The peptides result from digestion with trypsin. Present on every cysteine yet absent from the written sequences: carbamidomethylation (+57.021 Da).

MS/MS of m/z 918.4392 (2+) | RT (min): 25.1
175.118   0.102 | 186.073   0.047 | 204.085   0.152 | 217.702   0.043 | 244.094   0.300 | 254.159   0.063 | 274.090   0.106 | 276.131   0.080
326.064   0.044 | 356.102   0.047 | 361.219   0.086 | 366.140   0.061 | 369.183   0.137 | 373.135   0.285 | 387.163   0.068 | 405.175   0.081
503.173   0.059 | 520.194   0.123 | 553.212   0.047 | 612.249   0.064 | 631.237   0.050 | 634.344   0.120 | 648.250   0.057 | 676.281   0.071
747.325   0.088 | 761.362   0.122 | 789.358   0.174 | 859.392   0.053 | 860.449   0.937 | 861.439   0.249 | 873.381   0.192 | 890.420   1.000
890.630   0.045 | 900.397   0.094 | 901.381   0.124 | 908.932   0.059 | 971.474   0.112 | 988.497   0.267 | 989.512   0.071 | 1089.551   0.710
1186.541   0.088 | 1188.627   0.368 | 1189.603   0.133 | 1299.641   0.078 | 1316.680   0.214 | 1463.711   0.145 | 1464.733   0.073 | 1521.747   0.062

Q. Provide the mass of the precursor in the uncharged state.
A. 1834.864 Da, where the mass equals 2 times (m/z − 1.00728).

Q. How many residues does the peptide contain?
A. Peptide length = 16 residues.

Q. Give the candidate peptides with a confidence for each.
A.
1. DQEFQVTQPESSVSVR - firm

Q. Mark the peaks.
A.
y1: 175.118
y3: 361.219
y6: 634.344
y8: 860.449
y9: 988.497
y10: 1089.551
y11: 1188.627
y12: 1316.680
b2: 244.094
b3: 373.135
b4: 520.194
b5: 648.250
b6: 747.325
y9-NH3: 971.474
y12-NH3: 1299.641
b3-NH3: 356.102
b4-NH3: 503.173
b5-NH3: 631.237
FQ internal: 276.131
QEF-H2O internal: 387.163
QEF internal: 405.175

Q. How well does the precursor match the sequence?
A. From the calculated m/z, 918.4421, an error of -3.2 ppm follows.